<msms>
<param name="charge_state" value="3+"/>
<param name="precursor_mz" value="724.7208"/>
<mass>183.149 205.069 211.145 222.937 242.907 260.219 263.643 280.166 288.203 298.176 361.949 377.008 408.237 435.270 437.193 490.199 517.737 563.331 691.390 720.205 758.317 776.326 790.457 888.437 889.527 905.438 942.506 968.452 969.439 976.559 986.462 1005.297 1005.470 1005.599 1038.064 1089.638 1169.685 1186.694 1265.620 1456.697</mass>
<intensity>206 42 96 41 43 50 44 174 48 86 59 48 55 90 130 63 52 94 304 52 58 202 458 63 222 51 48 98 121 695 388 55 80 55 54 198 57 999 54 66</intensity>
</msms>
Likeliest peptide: NTANM(+15.99)IDPLPLSVVQQFIR
Confidence in the match: near certain
Chemical formula: C96H158N26O29S; Calculated monoisotopic mass: 2171.1409 Da; Cleavages seen: 10 of 18; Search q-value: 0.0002; Precursor neutral mass: 2171.141 Da
Interpreted peaks:
ion	m/z
y10	1186.69
y8	976.56
y6	790.46
b9	986.46
y5	691.39
y7	889.53
int. PL-CO	183.15
b7	776.33
y9	1089.64
int. PLS-H2O	280.17
b9-NH3	969.44
b9-H2O	968.45
int. PL	211.15
y4	563.33
y3	435.27
int. PLS	298.18
int. NM(+15.99)ID	490.20
b7-H2O	758.32
b12-H2O	1265.62
y2	288.20

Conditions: Derived from Saccharomyces cerevisiae. Conditions of this sample: material: affinity pull-down eluate. The proteins underwent trypsin digestion. Instrument of acquisition: Orbitrap Fusion Lumos. Where isotope peaks gave a fragment's charge, it was converted to its singly charged m/z.